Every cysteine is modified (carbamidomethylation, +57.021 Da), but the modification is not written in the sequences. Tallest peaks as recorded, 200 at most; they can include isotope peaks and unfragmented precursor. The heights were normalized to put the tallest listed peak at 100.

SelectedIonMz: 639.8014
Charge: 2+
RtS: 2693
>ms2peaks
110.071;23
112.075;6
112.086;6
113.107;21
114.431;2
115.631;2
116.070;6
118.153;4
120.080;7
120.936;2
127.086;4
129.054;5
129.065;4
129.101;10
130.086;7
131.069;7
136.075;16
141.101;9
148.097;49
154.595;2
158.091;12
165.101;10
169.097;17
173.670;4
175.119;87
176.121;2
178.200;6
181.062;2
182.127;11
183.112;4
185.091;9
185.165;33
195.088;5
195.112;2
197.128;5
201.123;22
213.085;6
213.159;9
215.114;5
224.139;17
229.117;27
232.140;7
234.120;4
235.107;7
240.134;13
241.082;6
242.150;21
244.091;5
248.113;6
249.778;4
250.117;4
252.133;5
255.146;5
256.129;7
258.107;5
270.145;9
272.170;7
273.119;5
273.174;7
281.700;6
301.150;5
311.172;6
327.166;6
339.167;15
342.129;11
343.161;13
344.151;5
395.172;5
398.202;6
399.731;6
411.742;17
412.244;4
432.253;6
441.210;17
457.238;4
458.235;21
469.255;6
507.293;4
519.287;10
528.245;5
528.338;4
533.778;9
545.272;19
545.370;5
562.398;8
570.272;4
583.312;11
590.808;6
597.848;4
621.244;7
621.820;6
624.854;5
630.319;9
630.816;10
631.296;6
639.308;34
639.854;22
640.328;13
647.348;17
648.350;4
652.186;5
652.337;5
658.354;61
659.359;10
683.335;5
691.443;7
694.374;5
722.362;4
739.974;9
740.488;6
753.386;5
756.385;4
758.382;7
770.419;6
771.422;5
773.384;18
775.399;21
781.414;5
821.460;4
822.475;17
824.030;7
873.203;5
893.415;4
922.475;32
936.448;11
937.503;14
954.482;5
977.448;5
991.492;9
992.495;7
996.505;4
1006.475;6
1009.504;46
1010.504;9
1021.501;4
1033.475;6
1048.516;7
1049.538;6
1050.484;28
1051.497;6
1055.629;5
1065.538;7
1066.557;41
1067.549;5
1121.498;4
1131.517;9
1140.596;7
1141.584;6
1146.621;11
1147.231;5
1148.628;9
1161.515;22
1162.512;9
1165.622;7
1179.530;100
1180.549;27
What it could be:
- [Dimethyl]-AENYDISPADR (prob. 90%)
Calculated mass: 1277.5888 Da
Backbone bonds with an ion: 8 of 10
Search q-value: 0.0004
From protein: Ubiquitin-like modifier-activating enzyme 1 (Uba1, Q02053)
Protein positions: 870-880
Organism: Mus musculus
Measured neutral mass: 1277.588 Da
Stretches of unproven order: P8-D10
Matched peaks:
175.119	y1
458.235	y4
545.272	y5
658.354	y6
773.384	y7
936.448	y8
1050.484	y9
1179.530	y10
229.117	b2
343.161	b3
621.244	b5
158.091	y1-NH3
273.119	y2-NH3
344.151	y3-NH3
441.210	y4-NH3
528.245	y5-NH3
1033.475	y9-NH3
1161.515	y10-H2O
201.123	a2
631.296	parent-NH3++
256.129	internal SPA
112.086	R-NH3 immonium
136.075	Y immonium
176.121	y1 iso1
659.359	y6 iso1
1162.512	y10-H2O iso1

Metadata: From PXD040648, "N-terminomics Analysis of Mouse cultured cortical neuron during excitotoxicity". Species: Mus musculus. Sample conditions: strain: C57BL/6; material: primary cortical neurons (embryonic, 7 days in vitro); medium: neurobasal medium with B27; extract: N-terminal peptide enrichment (TAILS); fraction: fraction 1. Protease for the digest: trypsin. Which instrument and fragmentation? LTQ Orbitrap and HCD.